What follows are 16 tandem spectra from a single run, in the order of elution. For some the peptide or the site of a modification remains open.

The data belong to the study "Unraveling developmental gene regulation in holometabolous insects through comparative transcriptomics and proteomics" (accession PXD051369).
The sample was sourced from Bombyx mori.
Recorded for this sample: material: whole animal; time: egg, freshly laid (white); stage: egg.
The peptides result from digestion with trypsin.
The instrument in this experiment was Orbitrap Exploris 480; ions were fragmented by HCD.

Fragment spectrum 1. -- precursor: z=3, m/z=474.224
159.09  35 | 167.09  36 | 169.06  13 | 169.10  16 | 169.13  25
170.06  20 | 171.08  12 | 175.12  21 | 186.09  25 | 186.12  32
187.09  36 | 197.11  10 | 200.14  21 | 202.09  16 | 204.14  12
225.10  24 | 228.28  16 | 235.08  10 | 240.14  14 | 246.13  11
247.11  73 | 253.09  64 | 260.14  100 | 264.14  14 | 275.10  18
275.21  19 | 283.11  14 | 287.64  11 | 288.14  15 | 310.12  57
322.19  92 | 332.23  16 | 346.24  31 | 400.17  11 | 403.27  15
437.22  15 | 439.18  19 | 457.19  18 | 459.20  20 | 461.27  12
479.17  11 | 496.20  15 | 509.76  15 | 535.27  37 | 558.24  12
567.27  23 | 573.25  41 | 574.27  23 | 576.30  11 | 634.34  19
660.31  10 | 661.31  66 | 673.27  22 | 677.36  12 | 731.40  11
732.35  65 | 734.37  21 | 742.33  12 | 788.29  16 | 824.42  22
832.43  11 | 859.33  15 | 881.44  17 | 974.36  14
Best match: TWDH(+57.02)FTDDAKK, probability 70%; or something else, probability 30%
Labelled peaks: 159.09 (immonium W) | 260.14 (a2) | 275.21 (y2) | 288.14 (b2) | 346.24 (y3) | 461.27 (y4) | 509.76 (y8++) | 567.27 (y9++) | 576.30 (y5) | 660.31 (y10++) | 677.36 (y6) | 824.42 (y7)

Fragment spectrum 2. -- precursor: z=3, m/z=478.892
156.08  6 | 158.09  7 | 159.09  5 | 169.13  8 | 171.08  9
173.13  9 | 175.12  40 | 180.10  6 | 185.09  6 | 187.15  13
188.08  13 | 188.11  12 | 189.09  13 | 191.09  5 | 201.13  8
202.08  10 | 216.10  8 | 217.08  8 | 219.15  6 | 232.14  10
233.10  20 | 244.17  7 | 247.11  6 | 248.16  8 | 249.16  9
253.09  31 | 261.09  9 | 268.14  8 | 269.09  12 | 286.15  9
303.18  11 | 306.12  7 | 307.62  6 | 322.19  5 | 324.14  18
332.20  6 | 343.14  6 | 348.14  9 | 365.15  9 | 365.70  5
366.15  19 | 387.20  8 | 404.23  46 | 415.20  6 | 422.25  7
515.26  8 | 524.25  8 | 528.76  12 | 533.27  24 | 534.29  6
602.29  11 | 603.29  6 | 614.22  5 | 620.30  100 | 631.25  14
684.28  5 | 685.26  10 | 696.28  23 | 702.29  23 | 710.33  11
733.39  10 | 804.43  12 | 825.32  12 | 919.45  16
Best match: NTFH(+15.99)DAISETQR, probability 30%; or something else, probability 70%
Labelled peaks: 158.09 (y1-NH3) | 173.13 (internal IS-CO) | 175.12 (y1) | 188.11 (a2) | 189.09 (internal SE-CO) | 201.13 (internal IS) | 216.10 (b2) | 217.08 (internal SE) | 286.15 (y2-NH3) | 303.18 (y2) | 307.62 (b5-NH3++) | 343.14 (b6-NH3++) | 387.20 (y3-NH3) | 404.23 (y3) | 515.26 (y4-H2O) | 533.27 (y4) | 602.29 (y5-H2O) | 614.22 (b5-NH3) | 620.30 (y5) | 631.25 (b5) | 684.28 (b6-H2O) | 685.26 (b6-NH3) | 702.29 (b6) | 733.39 (y6) | 804.43 (y7) | 919.45 (y8)

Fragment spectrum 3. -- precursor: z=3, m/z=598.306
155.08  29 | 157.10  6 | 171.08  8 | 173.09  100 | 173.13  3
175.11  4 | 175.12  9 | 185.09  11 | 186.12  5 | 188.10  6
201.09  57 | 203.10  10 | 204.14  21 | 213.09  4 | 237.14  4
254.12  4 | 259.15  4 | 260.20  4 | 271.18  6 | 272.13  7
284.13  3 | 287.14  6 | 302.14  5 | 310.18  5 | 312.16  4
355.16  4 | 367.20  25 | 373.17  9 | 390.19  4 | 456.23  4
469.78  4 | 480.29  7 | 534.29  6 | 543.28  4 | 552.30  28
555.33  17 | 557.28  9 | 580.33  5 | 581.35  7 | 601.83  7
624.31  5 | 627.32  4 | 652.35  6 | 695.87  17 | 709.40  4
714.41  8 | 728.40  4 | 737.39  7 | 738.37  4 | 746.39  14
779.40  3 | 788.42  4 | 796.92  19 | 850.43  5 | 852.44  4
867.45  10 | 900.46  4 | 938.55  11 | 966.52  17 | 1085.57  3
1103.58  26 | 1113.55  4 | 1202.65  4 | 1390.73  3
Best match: AETTSTVHVH(+15.99)PHLYGK, probability 70%; or something else, probability 30%
Labelled peaks: 173.09 (a2) | 185.09 (internal TT-H2O) | 186.12 (y2-H2O) | 201.09 (b2) | 203.10 (internal TT) | 204.14 (y2) | 237.14 (internal VH) | 284.13 (b3-H2O) | 302.14 (b3) | 367.20 (y3) | 390.19 (internal HVH(+15.99)) | 480.29 (y4) | 552.30 (y9++) | 601.83 (y10++) | 652.35 (y11++) | 695.87 (y12++) | 737.39 (y13-H2O++) | 746.39 (y13++) | 796.92 (y14++) | 850.43 (y7-NH3) | 852.44 (y15-H2O++) | 867.45 (y7) | 966.52 (y8) | 1103.58 (y9) | 1202.65 (y10) | 1390.73 (y12)

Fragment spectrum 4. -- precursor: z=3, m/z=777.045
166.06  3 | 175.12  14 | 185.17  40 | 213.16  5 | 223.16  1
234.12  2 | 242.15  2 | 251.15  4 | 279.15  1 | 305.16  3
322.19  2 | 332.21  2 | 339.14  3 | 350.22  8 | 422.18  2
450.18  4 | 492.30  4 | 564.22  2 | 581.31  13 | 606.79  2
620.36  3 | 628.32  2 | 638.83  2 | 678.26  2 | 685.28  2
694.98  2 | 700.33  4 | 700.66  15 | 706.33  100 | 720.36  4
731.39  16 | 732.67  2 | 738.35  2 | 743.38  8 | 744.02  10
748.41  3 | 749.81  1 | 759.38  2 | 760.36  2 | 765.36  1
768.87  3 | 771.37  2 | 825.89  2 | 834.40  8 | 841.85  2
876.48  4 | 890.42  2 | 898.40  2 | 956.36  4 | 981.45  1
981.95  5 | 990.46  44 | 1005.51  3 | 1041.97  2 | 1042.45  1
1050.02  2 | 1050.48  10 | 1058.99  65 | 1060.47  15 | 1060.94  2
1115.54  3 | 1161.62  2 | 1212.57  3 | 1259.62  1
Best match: VIHD(-18.01)SQNNYDREQQQGLFR, probability 60%; or VIHDS(-18.01)QNNYDREQQQGLFR, probability 30%
The site of the modification is ambiguous.
Labelled peaks under the best match: 175.12 (y1) | 185.17 (a2) | 213.16 (b2) | 223.16 (internal IH-CO) | 251.15 (internal IH) | 305.16 (y2-NH3) | 322.19 (y2) | 332.21 (b3-H2O) | 350.22 (b3) | 450.18 (internal HD(-18.01)SQ) | 492.30 (y4) | 581.31 (y9++) | 620.36 (y5) | 638.83 (y10++) | 706.33 (y17+++) | 720.36 (y11++) | 731.39 (y6-NH3) | 744.02 (y18+++) | 748.41 (y6) | 768.87 (y12-NH3++) | 771.37 (precursor-NH3+++) | 825.89 (y13-NH3++) | 834.40 (y13++) | 876.48 (y7) | 890.42 (b8) | 981.45 (y16-H2O++) | 981.95 (y16-NH3++) | 990.46 (y16++) | 1005.51 (y8) | 1050.48 (y17-NH3++) | 1058.99 (y17++) | 1115.54 (y18++) | 1161.62 (y9) | 1259.62 (y10-NH3)

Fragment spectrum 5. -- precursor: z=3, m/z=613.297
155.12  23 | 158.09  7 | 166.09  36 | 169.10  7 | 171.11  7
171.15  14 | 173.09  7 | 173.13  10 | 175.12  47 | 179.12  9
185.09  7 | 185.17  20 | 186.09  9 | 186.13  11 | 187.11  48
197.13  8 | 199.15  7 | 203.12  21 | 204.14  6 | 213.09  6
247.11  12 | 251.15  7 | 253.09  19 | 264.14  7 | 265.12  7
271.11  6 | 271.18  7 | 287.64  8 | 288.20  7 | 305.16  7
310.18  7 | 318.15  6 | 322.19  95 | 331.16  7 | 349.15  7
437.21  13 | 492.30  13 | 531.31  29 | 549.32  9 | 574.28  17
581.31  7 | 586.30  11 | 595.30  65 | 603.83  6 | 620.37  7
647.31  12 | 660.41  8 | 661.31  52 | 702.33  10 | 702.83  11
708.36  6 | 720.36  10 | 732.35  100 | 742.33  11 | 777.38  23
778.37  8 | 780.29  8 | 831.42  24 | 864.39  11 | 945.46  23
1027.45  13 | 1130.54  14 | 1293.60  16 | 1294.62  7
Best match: (+42.01)-VM(+15.99)KQYGQNVASHDFR, probability 65%; or VM(+15.99)K(+42.01)QYGQNVASHDFR, probability 25%
The site of the modification is ambiguous.
Labelled peaks under the best match: 158.09 (y1-NH3) | 171.11 (internal VA) | 175.12 (y1) | 186.09 (internal GQ) | 253.09 (internal HD) | 264.14 (b4-H2O++) | 271.11 (b2-H2O) | 287.64 (y4++) | 305.16 (y2-NH3) | 322.19 (y2) | 331.16 (y5++) | 349.15 (internal QYG) | 437.21 (y3) | 574.28 (y4) | 647.31 (y11++) | 661.31 (y5) | 702.33 (y12-H2O++) | 702.83 (y12-NH3++) | 732.35 (y6) | 831.42 (y7) | 945.46 (y8) | 1130.54 (y10) | 1293.60 (y11)

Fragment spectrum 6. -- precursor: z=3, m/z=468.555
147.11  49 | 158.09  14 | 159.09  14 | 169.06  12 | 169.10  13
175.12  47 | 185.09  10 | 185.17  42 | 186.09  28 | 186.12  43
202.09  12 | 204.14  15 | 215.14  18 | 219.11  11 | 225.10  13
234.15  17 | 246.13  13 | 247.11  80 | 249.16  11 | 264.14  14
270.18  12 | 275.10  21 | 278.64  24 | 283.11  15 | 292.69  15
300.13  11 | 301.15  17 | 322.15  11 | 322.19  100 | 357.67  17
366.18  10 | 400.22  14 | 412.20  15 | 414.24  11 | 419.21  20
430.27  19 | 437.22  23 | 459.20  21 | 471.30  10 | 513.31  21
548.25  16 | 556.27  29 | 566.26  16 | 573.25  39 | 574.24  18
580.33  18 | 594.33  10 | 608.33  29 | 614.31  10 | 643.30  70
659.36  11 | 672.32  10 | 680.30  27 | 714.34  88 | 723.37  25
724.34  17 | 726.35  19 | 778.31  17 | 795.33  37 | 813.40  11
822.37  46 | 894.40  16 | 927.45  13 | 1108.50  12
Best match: no reliable match

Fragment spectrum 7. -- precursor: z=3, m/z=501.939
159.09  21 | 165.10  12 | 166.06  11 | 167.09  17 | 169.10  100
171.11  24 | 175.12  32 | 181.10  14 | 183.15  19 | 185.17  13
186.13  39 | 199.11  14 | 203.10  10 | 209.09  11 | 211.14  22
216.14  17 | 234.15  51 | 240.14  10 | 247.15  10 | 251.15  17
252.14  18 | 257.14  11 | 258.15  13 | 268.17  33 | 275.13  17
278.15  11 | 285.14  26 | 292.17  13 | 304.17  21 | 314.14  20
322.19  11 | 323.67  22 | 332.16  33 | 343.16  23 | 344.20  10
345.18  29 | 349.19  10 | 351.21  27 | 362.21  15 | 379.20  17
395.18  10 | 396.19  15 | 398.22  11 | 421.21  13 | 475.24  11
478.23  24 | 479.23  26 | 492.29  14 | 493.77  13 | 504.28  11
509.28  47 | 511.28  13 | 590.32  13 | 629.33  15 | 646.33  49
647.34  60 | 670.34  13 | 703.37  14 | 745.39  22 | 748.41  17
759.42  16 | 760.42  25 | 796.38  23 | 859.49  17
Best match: YK(+57.02)EPAVIHFQSK, probability 60%; or (+57.02)-YKEPAVIHFQSK, probability 10%; or something else, probability 30%
The site of the modification is ambiguous.
Labelled peaks under the best match: 216.14 (y2-H2O) | 234.15 (y2) | 268.17 (internal PAV) | 323.67 (y5++) | 332.16 (b2-NH3) | 344.20 (y3-H2O) | 345.18 (y3-NH3) | 349.19 (b2) | 362.21 (y3) | 398.22 (internal IHF) | 478.23 (b3) | 509.28 (y4) | 646.33 (b5) | 670.34 (b11-H2O++) | 745.39 (b6) | 759.42 (y6)

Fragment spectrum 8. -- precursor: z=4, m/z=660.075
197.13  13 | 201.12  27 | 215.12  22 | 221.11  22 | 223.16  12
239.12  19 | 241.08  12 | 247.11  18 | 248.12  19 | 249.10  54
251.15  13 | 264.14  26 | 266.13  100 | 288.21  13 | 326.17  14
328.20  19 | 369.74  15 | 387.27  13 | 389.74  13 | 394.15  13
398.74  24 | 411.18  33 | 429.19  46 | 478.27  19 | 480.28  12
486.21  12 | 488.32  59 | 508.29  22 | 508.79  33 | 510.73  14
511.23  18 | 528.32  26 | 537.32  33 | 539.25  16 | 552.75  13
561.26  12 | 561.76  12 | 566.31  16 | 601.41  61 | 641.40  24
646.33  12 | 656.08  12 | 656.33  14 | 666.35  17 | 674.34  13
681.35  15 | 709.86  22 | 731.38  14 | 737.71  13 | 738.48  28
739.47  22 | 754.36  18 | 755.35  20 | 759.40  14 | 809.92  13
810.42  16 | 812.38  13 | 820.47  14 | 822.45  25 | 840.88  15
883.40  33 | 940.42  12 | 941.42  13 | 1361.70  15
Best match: unassigned

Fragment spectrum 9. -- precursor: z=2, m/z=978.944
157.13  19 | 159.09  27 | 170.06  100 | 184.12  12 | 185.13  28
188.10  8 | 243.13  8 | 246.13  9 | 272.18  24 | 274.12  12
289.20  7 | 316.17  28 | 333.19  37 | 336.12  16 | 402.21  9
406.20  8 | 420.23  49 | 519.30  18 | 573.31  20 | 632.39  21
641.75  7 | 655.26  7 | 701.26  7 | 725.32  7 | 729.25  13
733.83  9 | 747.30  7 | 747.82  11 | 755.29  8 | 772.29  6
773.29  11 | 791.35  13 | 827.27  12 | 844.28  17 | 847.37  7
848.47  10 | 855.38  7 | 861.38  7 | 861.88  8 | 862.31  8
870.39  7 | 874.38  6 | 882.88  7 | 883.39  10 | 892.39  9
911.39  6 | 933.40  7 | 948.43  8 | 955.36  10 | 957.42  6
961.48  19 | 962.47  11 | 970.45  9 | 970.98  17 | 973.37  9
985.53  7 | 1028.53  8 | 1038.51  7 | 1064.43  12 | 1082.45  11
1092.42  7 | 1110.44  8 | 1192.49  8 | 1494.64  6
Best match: IAYGDGVDKHTDLVSWK with an iron(III) ion in place of three protons (+52.911 Da) (unlocalised), probability 40%; or something else, probability 60%
Labelled peaks: 157.13 (a2) | 159.09 (immonium W) | 185.13 (b2) | 316.17 (y2-NH3) | 333.19 (y2) | 402.21 (y3-H2O) | 420.23 (y3) | 519.30 (y4) | 632.39 (y5) | 729.25 (b7)

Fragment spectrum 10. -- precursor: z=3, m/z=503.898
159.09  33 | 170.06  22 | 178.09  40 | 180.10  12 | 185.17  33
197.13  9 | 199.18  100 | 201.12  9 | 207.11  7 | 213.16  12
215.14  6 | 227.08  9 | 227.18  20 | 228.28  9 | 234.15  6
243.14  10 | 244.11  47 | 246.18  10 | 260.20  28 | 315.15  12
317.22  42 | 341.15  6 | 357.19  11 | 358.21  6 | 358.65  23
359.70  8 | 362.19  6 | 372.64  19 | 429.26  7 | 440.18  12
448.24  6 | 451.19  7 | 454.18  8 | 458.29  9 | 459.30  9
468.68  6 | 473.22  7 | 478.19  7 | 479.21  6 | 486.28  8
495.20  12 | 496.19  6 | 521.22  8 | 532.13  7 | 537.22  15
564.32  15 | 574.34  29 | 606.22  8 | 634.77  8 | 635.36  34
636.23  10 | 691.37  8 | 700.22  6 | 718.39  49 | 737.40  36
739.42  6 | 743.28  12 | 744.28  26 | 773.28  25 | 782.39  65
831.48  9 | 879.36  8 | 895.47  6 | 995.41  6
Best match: VIGSPEHYAWGIK with an iron(III) ion in place of three protons (+52.911 Da) (unlocalised), probability 90%
Labelled peaks: 159.09 (immonium W) | 185.17 (a2) | 213.16 (b2) | 260.20 (y2) | 315.15 (internal AWG) | 317.22 (y3) | 357.19 (internal WGI) | 468.68 (b8++) | 486.28 (y4-NH3) | 574.34 (y5) | 636.23 (b6) | 737.40 (y6) | 773.28 (b7)

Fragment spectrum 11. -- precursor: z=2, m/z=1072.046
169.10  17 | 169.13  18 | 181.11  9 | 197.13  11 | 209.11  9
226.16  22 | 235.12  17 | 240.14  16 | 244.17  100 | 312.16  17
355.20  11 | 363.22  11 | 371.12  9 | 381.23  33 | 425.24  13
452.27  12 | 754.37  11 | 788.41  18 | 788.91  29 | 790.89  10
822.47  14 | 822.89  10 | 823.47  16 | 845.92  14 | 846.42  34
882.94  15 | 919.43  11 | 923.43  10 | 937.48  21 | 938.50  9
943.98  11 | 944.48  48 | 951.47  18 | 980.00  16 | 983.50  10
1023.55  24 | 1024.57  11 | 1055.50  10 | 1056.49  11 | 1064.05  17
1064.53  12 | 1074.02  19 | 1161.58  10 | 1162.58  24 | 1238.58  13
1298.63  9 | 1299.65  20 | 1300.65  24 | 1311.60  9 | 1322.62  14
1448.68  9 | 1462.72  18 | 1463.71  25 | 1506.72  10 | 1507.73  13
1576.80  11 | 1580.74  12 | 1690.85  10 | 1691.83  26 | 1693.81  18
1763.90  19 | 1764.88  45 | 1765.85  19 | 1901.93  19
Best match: VSAPVN(+0.98)LYHSHDAWLAHPK, probability 40%; or something else, probability 60%
Labelled peaks: 169.10 (b2-H2O) | 226.16 (y2-H2O) | 240.14 (b3-H2O) | 244.17 (y2) | 312.16 (internal PVN(+0.98)) | 355.20 (b4) | 363.22 (y3-H2O) | 381.23 (y3) | 425.24 (internal PVN(+0.98)L) | 452.27 (y4) | 822.47 (y7) | 846.42 (b15++) | 937.48 (y8) | 1161.58 (y10) | 1298.63 (y11) | 1691.83 (b15)

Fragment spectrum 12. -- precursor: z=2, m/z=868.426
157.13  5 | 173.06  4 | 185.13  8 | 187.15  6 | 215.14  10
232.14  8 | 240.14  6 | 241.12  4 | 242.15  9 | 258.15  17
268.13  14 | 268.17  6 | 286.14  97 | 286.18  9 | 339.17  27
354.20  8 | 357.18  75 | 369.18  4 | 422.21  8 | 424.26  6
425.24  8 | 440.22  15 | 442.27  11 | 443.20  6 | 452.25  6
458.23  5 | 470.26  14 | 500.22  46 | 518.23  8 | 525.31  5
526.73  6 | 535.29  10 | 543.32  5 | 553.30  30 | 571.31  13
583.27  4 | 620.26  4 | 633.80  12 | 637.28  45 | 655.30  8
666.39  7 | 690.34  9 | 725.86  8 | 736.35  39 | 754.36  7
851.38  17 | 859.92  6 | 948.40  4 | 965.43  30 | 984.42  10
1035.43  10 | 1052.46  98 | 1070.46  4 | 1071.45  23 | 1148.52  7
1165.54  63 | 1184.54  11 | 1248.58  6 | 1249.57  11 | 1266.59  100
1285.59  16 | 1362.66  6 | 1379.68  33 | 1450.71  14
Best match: none found

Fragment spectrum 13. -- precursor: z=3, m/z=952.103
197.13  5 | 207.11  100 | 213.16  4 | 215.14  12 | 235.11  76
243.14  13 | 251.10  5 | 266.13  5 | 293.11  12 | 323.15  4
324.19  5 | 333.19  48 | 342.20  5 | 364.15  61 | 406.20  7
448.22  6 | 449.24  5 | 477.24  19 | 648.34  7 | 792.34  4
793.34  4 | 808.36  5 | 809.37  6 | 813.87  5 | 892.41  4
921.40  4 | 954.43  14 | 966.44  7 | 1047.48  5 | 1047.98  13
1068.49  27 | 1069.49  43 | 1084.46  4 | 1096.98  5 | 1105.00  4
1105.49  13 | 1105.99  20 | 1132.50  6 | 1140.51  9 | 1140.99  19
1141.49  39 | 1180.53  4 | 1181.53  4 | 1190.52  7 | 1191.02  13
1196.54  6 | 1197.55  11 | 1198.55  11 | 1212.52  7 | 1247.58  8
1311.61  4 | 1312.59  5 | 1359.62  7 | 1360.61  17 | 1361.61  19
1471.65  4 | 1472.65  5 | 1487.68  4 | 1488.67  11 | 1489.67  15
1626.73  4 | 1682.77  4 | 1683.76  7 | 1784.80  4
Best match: AYELVANYFTGHQ(+0.98)YQPYC(+57.02)SIDGTR, probability 45%; or AYELVAN(+0.98)YFTGHQYQPYC(+57.02)SIDGTR, probability 25%; or AYELVANYFTGHQYQ(+0.98)PYC(+57.02)SIDGTR, probability 15%; or something else, probability 15%
The site of the modification is ambiguous.
Labelled peaks under the best match: 207.11 (a2) | 213.16 (internal LV) | 215.14 (internal EL-CO) | 235.11 (b2) | 243.14 (internal EL) | 293.11 (internal YE) | 324.19 (internal ELV-H2O) | 333.19 (y3) | 342.20 (internal ELV) | 364.15 (b3) | 406.20 (internal YEL) | 448.22 (y4) | 477.24 (b4) | 648.34 (y6) | 808.36 (y7) | 1068.49 (y9) | 1180.53 (y20-H2O++) | 1196.54 (y10) | 1359.62 (y11)

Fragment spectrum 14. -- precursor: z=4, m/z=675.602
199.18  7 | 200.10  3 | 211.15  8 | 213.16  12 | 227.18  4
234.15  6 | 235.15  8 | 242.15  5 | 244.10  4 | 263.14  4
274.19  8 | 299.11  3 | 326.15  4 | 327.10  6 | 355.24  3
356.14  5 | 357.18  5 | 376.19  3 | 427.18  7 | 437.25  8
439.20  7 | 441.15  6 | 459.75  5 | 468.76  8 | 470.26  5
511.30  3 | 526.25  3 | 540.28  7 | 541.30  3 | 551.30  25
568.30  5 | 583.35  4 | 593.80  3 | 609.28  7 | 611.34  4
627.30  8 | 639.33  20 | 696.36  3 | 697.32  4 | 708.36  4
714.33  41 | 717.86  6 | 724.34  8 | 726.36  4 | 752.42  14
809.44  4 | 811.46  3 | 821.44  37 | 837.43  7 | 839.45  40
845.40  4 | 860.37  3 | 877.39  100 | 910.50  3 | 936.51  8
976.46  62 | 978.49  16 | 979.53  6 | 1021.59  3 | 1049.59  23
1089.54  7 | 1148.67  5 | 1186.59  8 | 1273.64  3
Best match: ILQDIAQQLQNPNNMPK(+57.02)SDFLSK, probability 25%; or ILQDIAQQLQNPNNM(+57.02)PKSDFLSK, probability 10%; or something else, probability 65%
The site of the modification is ambiguous.
Labelled peaks under the best match: 199.18 (a2) | 227.18 (b2) | 234.15 (y2) | 355.24 (b3) | 470.26 (b4) | 583.35 (b5) | 696.36 (y6) | 717.86 (y12++) | 910.50 (b8)

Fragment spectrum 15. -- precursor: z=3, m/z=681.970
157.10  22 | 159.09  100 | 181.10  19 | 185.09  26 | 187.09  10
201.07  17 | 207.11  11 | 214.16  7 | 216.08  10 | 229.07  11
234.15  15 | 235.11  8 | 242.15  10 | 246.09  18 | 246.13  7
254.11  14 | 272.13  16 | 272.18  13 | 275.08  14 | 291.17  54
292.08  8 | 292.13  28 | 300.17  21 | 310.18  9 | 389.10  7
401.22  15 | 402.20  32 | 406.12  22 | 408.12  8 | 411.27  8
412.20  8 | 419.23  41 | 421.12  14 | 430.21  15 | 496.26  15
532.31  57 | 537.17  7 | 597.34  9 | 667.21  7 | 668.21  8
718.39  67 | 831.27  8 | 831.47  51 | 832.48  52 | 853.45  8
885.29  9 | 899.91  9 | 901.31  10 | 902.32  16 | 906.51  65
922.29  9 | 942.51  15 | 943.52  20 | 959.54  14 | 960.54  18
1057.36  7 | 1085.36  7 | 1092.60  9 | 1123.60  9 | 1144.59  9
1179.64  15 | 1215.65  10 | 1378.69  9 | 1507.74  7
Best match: MNC(+57.02)MEYAYQLWLQGSK with a sodium ion in place of a proton (+21.982 Da) (unlocalised), probability 90%
Labelled peaks: 159.09 (immonium W) | 207.11 (internal YA-CO) | 214.16 (internal QL-CO) | 229.07 (b2-NH3) | 234.15 (y2) | 235.11 (internal YA) | 242.15 (internal QL) | 246.09 (b2) | 272.18 (internal LW-CO) | 291.17 (y3) | 292.08 (internal C(+57.02)M) | 292.13 (internal YQ) | 300.17 (internal LW) | 389.10 (b3-NH3) | 401.22 (y4-H2O) | 402.20 (y4-NH3) | 406.12 (b3) | 419.23 (y4) | 532.31 (y5) | 537.17 (b4) | 718.39 (y6) | 831.47 (y7) | 832.48 (y7 M+1) | 899.91 (y14++) | 922.29 (b7) | 942.51 (y8-NH3) | 959.54 (y8) | 1057.36 (a8) | 1085.36 (b8) | 1507.74 (y12)

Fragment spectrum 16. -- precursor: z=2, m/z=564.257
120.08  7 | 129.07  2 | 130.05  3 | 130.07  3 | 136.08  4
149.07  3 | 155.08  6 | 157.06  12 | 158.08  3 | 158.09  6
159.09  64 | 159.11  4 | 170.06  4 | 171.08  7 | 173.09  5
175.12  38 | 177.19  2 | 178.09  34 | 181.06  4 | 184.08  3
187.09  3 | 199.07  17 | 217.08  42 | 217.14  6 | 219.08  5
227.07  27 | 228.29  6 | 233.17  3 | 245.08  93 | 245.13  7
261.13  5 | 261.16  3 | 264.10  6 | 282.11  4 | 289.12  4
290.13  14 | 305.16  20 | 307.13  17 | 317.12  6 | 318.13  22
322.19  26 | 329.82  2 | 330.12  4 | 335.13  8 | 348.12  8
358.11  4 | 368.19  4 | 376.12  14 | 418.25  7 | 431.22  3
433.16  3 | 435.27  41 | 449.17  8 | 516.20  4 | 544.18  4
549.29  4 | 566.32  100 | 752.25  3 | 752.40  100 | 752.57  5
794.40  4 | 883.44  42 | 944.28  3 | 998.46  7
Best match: (+42.01)-SDMWMIFR, probability 85%; or something else, probability 15%
Explained intensity: 78%
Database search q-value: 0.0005
Stretches of unproven order: none
Labelled peaks: 120.08 (immonium F) | 130.05 (b1) | 158.09 (y1-NH3) | 159.09 (immonium W) | 175.12 (y1) | 217.08 (a2) | 217.14 (internal MI-CO) | 227.07 (b2-H2O) | 233.17 (internal IF-CO) | 245.08 (b2) | 245.13 (internal MI) | 261.16 (internal IF) | 290.13 (internal MW-CO) | 305.16 (y2-NH3) | 318.13 (internal MW) | 322.19 (y2) | 348.12 (a3) | 358.11 (b3-H2O) | 368.19 (y5-NH3++) | 376.12 (b3) | 418.25 (y3-NH3) | 431.22 (internal WMI) | 435.27 (y3) | 449.17 (internal MWM) | 549.29 (y4-NH3) | 566.32 (y4) | 752.40 (y5) | 883.44 (y6) | 998.46 (y7)